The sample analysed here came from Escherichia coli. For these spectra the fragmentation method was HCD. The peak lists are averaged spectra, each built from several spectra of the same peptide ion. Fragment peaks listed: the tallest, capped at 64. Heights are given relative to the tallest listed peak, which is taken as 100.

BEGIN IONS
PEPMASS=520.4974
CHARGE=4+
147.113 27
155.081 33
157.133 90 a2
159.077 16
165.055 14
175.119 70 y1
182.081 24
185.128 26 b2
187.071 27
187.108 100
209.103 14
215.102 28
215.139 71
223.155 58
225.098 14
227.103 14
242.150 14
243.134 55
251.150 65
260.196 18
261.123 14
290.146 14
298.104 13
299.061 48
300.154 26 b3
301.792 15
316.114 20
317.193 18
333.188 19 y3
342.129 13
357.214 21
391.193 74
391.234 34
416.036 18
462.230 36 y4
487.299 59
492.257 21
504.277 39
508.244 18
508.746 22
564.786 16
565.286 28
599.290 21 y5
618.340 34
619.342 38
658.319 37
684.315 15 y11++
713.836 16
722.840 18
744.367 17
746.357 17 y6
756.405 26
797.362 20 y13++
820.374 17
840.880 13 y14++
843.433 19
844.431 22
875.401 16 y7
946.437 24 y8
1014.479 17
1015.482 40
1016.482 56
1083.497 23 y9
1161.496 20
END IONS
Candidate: ALDVSPEHFHAEFHETGR [99%]
Explained intensity: 22% | Cleavages seen: 13 of 17